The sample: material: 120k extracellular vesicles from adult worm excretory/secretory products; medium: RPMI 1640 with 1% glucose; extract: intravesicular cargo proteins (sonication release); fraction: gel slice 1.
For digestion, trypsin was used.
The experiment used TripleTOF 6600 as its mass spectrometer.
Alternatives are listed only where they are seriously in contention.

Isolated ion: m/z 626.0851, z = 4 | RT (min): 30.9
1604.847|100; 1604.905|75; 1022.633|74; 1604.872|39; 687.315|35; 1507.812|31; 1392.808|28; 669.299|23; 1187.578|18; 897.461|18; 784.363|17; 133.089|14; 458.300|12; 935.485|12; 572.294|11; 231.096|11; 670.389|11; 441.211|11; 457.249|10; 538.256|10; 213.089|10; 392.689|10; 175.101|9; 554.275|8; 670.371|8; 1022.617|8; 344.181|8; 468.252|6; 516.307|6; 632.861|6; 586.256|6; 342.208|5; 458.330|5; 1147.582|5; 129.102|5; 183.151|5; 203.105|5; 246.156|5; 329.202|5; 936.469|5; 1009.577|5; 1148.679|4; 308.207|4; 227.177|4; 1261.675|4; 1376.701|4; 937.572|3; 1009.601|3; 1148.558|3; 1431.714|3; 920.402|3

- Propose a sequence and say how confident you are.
  TELLDDPIPDQVRPIEPDIVAR
Conf.: 99%

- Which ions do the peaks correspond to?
  - 203.105: a(2)
- 213.089: b(2)-H2O
- 227.177: internal LL
- 231.096: b(2)
- 246.156: y(2)
- 342.208: internal LLD
- 344.181: b(3)
- 458.300: y(4)
- 554.275: b(5)-H2O
- 572.294: b(5)
- 632.861: y(11)++
- 669.299: b(6)-H2O
- 670.389: y(6)
- 687.315: b(6)
- 784.363: b(7)
- 897.461: b(8)
- 1009.577: y(9)
- 1392.808: y(12)
- 1507.812: y(13)
- 1604.872: y(14)

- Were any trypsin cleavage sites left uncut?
  Missed sites: 0.

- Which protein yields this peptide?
  C2 domain-containing protein (T265_03596, A0A074ZR69), residues 575 to 596.

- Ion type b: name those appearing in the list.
  b2, b3, b5, b6, b7 and b8.

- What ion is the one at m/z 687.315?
  m/z 687.315 is labelled b(6), which refers to the first 6 residues (TELLDD), charge 1+.